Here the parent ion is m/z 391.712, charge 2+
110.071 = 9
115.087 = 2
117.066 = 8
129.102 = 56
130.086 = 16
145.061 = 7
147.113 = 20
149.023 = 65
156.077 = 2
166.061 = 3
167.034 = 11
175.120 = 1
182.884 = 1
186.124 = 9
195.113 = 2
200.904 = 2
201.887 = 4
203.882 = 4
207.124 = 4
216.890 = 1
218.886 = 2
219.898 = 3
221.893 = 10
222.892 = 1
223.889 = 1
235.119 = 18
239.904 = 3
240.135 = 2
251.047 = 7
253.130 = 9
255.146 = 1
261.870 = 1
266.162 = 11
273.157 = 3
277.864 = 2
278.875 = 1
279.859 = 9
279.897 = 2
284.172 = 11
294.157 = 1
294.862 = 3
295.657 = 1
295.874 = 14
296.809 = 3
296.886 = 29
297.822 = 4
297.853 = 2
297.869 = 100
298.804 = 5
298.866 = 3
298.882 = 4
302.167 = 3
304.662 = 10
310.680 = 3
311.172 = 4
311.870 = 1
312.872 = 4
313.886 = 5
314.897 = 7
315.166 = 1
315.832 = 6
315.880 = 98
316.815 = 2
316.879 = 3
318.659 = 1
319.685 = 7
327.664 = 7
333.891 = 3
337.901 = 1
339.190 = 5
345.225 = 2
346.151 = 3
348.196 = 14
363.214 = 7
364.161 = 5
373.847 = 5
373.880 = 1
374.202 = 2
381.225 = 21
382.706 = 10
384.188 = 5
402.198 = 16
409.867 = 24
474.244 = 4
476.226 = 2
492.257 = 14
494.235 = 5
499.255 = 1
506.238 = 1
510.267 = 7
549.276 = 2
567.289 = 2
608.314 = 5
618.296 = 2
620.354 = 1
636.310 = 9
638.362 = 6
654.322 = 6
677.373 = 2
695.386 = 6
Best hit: SGKEPHK, near certain
Modifications: none; Theoretical neutral mass: 781.4083 Da; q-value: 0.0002; Species: Dehalobacter restrictus; Neutral mass: 781.409 Da; Peptide ends: one end was not made by the enzyme
Fragment ions:
- 110.071: imm H
- 117.066: a2+
- 129.102: y1-H2O+
- 130.086: y1-NH3+
- 145.061: b2+
- 147.113: y1+
- 255.146: b3-H2O+
- 266.162: y2-H2O+
- 273.157: b3+
- 284.172: y2+
- 310.680: y5-H2O++
- 311.172: y5-NH3++
- 315.166: GKE internal
- 318.659: b6++
- 319.685: y5++
- 339.190: y6-H2O++
- 346.151: EPH-H2O internal
- 348.196: y6++
- 363.214: y3-H2O+
- 364.161: EPH internal
- 374.202: a4+
- 381.225: y3+
- 382.706: p-H2O++
- 384.188: b4-H2O+
- 402.198: b4+
- 492.257: y4-H2O+
- 499.255: b5+
- 510.267: y4+
- 608.314: a6+
- 618.296: b6-H2O+
- 620.354: y5-H2O+
- 636.310: b6+
- 638.362: y5+
- 677.373: y6-H2O+
- 695.386: y6+

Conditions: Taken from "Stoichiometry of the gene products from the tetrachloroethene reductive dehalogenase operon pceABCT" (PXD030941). In terms of species, the sample is from Dehalobacter restrictus. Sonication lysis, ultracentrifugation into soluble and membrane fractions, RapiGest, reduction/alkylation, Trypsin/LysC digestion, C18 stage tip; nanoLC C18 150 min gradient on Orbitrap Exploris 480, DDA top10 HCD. Proteolysis: trypsin. These are HCD spectra acquired on Orbitrap Exploris 480.